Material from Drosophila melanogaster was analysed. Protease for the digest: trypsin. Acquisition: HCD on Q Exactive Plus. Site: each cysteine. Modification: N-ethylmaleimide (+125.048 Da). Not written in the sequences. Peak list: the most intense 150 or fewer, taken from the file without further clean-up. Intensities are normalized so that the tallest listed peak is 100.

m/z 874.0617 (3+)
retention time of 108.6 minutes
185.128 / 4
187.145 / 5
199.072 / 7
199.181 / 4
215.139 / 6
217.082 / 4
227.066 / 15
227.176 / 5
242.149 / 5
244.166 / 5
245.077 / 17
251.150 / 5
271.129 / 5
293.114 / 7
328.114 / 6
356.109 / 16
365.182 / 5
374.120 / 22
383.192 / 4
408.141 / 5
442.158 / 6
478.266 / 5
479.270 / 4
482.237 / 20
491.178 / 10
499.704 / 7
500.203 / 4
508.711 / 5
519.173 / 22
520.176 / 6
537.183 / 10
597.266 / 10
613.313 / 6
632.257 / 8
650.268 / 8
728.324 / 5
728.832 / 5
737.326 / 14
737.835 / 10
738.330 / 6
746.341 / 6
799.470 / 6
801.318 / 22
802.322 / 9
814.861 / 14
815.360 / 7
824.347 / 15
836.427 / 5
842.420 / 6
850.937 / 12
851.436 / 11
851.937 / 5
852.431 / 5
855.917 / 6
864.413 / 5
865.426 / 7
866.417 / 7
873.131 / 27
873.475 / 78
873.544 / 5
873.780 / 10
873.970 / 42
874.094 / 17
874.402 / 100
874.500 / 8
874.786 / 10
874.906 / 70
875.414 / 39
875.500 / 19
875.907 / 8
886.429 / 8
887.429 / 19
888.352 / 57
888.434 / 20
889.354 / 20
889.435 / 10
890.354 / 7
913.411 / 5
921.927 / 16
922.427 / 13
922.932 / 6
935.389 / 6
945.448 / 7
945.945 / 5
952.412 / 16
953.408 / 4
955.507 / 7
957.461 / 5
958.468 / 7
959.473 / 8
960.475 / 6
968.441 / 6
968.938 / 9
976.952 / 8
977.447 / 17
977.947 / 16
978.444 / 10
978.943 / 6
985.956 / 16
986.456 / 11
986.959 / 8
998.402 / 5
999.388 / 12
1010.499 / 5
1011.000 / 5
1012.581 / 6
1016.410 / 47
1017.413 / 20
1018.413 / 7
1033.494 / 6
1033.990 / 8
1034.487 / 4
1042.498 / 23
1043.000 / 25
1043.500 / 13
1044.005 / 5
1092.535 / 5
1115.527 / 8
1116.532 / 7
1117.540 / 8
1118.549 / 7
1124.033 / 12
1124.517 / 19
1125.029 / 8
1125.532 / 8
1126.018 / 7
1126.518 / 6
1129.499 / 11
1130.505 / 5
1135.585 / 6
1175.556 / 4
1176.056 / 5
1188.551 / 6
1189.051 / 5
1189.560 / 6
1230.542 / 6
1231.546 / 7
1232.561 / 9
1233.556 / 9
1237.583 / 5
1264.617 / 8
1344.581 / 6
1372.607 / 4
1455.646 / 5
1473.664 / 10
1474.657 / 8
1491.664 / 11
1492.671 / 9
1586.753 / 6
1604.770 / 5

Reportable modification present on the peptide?
Yes. Modification(s): oxidation on M17.

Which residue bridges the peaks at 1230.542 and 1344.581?
Subtraction gives 114.039, which matches the residue mass of asparagine (N) (114.043).

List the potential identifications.
EDEYLQTLHFNTLQSGM(ox)DGSYR [firm, 98%]

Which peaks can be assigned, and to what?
{"888.352": "y8", "1016.410": "y9", "1043.000": "y18++ M+1", "1042.498": "y18++", "801.318": "y7", "374.120": "b3", "519.173": "b4-H2O", "1017.413": "y9 M+1", "482.237": "y4", "889.354": "y8 M+1", "977.447": "y17-NH3++", "245.077": "b2", "921.927": "y16++", "952.412": "y9-CH4SO", "985.956": "y17++", "977.947": "y17-NH3++ M+1", "356.109": "b3-H2O", "227.066": "b2-H2O", "737.326": "y7-CH4SO", "814.861": "y14++", "1043.500": "y18++ M+2", "922.427": "y16++ M+1", "1124.033": "y19++", "999.388": "y9-NH3", "986.456": "y17++ M+1", "1491.664": "b12", "597.266": "y5", "1473.664": "b12-H2O", "978.444": "y17-NH3++ M+2", "537.183": "b4", "802.322": "y7 M+1", "1492.671": "b12 M+1", "1033.990": "y18-NH3++", "632.257": "b5-H2O", "976.952": "y17-H2O++", "1474.657": "b12-H2O M+1", "986.959": "y17++ M+2", "650.268": "b5", "890.354": "y8 M+2", "293.114": "int(EY)", "815.360": "y14++ M+1", "1231.546": "y11 M+1", "1018.413": "y9 M+2", "499.704": "y9-H2O++", "1189.560": "y20++ M+2", "1230.542": "y11", "922.932": "y16++ M+2", "746.341": "b12++", "1344.581": "y12", "738.330": "y7-CH4SO M+1", "215.139": "int(TL)", "1188.551": "y20++", "978.943": "y17-NH3++ M+3", "1586.753": "b13-H2O", "1033.494": "y18-H2O++", "520.176": "b4-H2O M+1", "187.145": "int(TL-CO)", "242.149": "int(LQ)", "913.411": "y16-NH3++", "1011.000": "y18-CH4SO++ M+1", "998.402": "y9-H2O", "1044.005": "y18++ M+3", "1604.770": "b13", "1010.499": "y18-CH4SO++", "1189.051": "y20++ M+1", "408.141": "int(DEY)", "251.150": "int(LH)", "508.711": "y9++", "217.082": "a2", "953.408": "y9-CH4SO M+1", "1372.607": "b11-H2O", "500.203": "y9-H2O++ M+1", "1034.487": "y18-NH3++ M+1"}

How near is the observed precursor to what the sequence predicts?
The theoretical value, m/z 874.0589, yields a relative error of +3.3 ppm.

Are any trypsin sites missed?
Count: 0.